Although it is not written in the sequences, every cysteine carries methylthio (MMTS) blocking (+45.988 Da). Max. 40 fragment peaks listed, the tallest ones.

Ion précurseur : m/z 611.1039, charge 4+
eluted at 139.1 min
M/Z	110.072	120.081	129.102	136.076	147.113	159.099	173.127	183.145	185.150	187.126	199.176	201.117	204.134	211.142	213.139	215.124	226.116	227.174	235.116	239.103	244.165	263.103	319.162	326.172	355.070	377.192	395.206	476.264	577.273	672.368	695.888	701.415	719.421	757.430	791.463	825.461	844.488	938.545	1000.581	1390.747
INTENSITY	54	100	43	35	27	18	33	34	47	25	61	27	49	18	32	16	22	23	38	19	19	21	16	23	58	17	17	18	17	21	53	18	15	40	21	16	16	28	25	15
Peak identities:
mz,ion
110.072,immonium H
120.081,immonium F
129.102,y1-H2O
147.113,y1
204.134,y2
227.174,b2
319.162,y3
577.273,int. PQVDH
672.368,y19+++
695.888,y13++
701.415,y7
791.463,b8
938.545,b9
1390.747,y13
Ranking:
1. ILVTHGIGFLPQVDHIVVLADGK | 90%
Modifications: none
Formula: C114H185N29O30
Calculated monoisotopic mass: 2440.3842 Da
Matched intensity: 41%
Backbone bonds with an ion: 9 of 22
Precursor neutral mass: 2440.386 Da
Residues whose order the peaks leave open: V3-T4, H5-G8, P11-I16, V17-A20

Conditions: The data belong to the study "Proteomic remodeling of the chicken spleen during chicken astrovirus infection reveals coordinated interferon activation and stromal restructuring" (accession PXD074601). The origin of the sample is Gallus gallus. The sample: strain: specific-pathogen-free White Leghorn; material: spleen; time: 4 days post-infection. Enzyme used for proteolysis: trypsin. Measurements were performed with Q Exactive as the instrument.